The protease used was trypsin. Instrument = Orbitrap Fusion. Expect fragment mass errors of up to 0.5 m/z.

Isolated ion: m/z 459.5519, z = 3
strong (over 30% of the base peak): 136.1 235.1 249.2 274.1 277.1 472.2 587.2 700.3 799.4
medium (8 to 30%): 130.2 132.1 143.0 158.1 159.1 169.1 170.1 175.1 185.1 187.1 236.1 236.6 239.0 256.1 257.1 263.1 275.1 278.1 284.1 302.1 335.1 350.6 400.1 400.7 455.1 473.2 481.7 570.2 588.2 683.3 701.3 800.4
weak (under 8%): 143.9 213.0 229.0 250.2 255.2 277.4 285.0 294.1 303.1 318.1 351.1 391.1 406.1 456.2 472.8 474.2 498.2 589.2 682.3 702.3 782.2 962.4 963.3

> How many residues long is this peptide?
Residues: 10.

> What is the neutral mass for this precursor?
Evaluating 3 × (m/z − 1.00728) gives 1375.634 Da.

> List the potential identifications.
{"DWLYVIDHC[+57.0215]R": "99%"}

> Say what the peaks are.
y1 = 175.1, y2 = 335.1, y3 = 472.2, y3++ = 236.6, y4 = 587.2, y4++ = 294.1, y5 = 700.3, y5++ = 350.6, y6 = 799.4, y6++ = 400.7, y7 = 962.4, y7++ = 481.7, b2 = 302.1, y1-NH3 = 158.1, y2-NH3 = 318.1, y3-NH3 = 455.1, y4-NH3 = 570.2, y5-H2O = 682.3, y5-NH3 = 683.3, y7-H2O++ = 472.8, b2-H2O = 284.1, a2 = 274.1, Imm-Y = 136.1, Imm-W = 159.1, y4 iso1 = 588.2, y5 iso1 = 701.3, y6 iso1 = 800.4

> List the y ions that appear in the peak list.
y1, y2, y3, y4, y5, y6 and y7.

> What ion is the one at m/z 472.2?
At m/z 472.2 the ion is y3, which denotes the last 3 residues (HCR), charge 1+.

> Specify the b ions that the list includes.
b2.

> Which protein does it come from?
dTDP-glucose 4,6-dehydratase (Tery_0957, Q117H8), residues 227 to 236.